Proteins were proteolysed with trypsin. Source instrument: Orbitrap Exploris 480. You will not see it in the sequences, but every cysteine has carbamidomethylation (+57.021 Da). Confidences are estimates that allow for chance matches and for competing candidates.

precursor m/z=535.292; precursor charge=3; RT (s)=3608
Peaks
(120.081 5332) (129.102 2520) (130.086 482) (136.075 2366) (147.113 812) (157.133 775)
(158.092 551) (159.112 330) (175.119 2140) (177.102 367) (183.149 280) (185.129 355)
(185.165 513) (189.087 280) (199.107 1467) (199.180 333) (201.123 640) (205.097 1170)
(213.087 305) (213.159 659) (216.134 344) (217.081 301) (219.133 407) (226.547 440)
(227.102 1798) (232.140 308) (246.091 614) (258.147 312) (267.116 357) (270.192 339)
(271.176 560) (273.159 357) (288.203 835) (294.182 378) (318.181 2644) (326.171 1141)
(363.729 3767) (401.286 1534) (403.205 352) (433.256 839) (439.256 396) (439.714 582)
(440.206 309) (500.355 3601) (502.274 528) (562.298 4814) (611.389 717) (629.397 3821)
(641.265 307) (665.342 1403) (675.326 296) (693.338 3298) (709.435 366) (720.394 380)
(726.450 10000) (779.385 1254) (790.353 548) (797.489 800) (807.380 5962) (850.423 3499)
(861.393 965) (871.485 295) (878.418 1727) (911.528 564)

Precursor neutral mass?
1602.854 Da, from (m/z − 1.00728) × 3.

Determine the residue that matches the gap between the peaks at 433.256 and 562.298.
Spacing 129.042 -> glutamate (E), residue mass 129.043.

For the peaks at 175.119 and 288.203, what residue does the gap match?
The step is 113.084; leucine or isoleucine (L/I) has residue mass 113.084 and matches it.

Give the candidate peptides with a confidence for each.
1) RLYEMNAPEVIIR (prob. 0.99)

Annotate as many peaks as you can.
136.075 imm Y
158.092 y1-NH3
175.119 y1
185.165 internal VI-CO
199.107 internal PE-CO
213.159 internal VI
227.102 internal PE
246.091 internal MN
270.192 b2
271.176 y2-NH3
288.203 y2
326.171 internal PEV
363.729 y6++
401.286 y3
433.256 b3
439.256 internal PEVI
439.714 b7++
500.355 y4
562.298 b4
611.389 y5-H2O
629.397 y5
665.342 a5
675.326 b5-H2O
693.338 b5
726.450 y6
779.385 a6
790.353 b6-NH3
797.489 y7
807.380 b6
850.423 a7
861.393 b7-NH3
878.418 b7
911.528 y8